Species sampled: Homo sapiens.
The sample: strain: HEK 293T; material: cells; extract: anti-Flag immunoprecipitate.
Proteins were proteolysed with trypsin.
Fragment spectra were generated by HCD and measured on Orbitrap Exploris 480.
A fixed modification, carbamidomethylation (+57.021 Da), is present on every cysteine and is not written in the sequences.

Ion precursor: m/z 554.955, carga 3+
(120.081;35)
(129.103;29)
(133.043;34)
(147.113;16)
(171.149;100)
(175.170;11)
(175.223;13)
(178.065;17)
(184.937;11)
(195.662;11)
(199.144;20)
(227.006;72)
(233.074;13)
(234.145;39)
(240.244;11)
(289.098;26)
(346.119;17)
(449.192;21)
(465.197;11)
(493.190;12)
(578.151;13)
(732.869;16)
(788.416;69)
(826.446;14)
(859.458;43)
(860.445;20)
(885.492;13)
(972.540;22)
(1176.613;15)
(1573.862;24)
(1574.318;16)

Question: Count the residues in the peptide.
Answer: 15 amino acid residues.

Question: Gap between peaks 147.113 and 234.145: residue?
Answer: The interval measures 87.032 and matches serine (S), residue mass 87.032.

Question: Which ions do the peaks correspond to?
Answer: [(147.11, "y1"), (234.15, "y2"), (788.42, "y7"), (859.46, "y8"), (972.54, "y9"), (1176.61, "y11"), (732.87, "y13++"), (199.14, "b2"), (129.10, "y1-H2O"), (171.15, "a2"), (289.10, "int. CQ"), (346.12, "int. CQG"), (493.19, "int. CQGF"), (120.08, "imm(F)"), (133.04, "imm(C(cam))")]

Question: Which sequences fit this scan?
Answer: VVCQGFLAPDKVDSK, probability 0.99

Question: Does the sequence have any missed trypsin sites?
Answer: Yes: after K11 (1 in all).